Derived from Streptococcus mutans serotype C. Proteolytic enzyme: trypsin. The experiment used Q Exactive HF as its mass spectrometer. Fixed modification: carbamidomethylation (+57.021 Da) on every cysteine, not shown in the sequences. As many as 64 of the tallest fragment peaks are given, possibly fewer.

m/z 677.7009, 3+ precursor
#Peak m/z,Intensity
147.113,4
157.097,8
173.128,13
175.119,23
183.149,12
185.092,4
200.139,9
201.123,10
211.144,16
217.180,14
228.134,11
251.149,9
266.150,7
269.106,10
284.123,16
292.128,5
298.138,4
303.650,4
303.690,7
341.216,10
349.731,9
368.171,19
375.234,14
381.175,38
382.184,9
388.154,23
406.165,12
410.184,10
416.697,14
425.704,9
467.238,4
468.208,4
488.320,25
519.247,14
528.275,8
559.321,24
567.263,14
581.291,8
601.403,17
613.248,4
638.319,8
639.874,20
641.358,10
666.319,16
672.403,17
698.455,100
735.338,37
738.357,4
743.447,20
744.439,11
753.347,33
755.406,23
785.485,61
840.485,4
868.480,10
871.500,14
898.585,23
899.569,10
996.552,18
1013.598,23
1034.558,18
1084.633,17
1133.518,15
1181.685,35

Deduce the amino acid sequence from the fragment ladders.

Taking the precursor at m/z 677.7009 with its charge of 3+, we get a neutral mass of 2030.081 Da.

y series (read from the C-terminus; start 19.018, water plus a proton):
y1 175.119: +156.101 = R
y3 375.234: +200.115 = maybe L/I + S, or T + V; order not shown
y4 488.320: +113.086 = L/I
y5 601.403: +113.083 = L/I
y6 698.455: +97.052 = P
y7 785.485: +87.030 = S
y9 1013.598: +228.113 = maybe D + L/I, or E + V, or M + P; order not shown
y10 1084.633: +71.035 = A
y11 1181.685: +97.052 = P
The gap from the last y ion to the whole peptide (MH+) is 849.40, which corresponds to a gap, not read here

The b ions, taken from the N-terminus, build up from a proton (1.007):
b2 269.106: +268.099 = maybe H + M; order not shown
b3 406.165: +137.059 = H
b4 519.247: +113.082 = L/I
b5 666.319: +147.072 = F
b6 753.347: +87.028 = S
b 1133.518: +380.171 = a gap, not read here

b 753.347 plus y 1181.685 differs from the neutral mass plus two protons by 97.06 = P
b 1133.518 plus y 1013.598 differs from the neutral mass plus two protons by 115.02 = D
b 1133.518 plus y 785.485 differs from the neutral mass plus two protons by 113.09 = L/I

These singly charged ions give only part of the sequence: [gap 268.099]HLFSPPADLSPLL[gap 200.115]R. Leu and Ile weigh the same, so both are written L.

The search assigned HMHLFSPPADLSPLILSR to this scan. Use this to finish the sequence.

The gap of 268.099 is HM, calculated 268.099.
The gap of 200.115 is LS, calculated 200.116.
Total: 2030.077 Da calculated, 2030.081 Da from the precursor.

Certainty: 99%
Fragment assignments: 157.10 internal SP-CO; 173.13 internal LS-CO; 175.12 y_1; 183.15 internal PL-CO; 185.09 internal SP; 201.12 internal LS; 211.14 internal PL; 251.15 internal HL; 266.15 internal PPA; 269.11 b_2; 284.12 internal PAD; 341.22 y_6-NH3²⁺; 349.73 y_6²⁺; 368.17 b_6-H2O²⁺; 375.23 y_3; 381.18 internal PPAD; 388.15 b_3-H2O; 406.17 b_3; 416.70 b_7-H2O²⁺; 425.70 b_7²⁺; 488.32 y_4; 519.25 b_4; 567.26 b_10²⁺; 581.29 internal PPADLS; 601.40 y_5; 638.32 a_5; 639.87 y_12²⁺; 666.32 b_5; 698.46 y_6; 735.34 b_6-H2O; 753.35 b_6; 785.49 y_7; 1013.60 y_9; 1084.63 y_10; 1133.52 b_10; 1181.69 y_11
Likely also present: LREEINLQYQALGEVVR, charge 3, m/z 677.37; its peaks: 528.28 b_4; 559.32 y_5; 641.36 b_5; 672.40 y_6; 755.41 b_6; 871.50 y_8; 996.55 b_8; 1034.56 y_9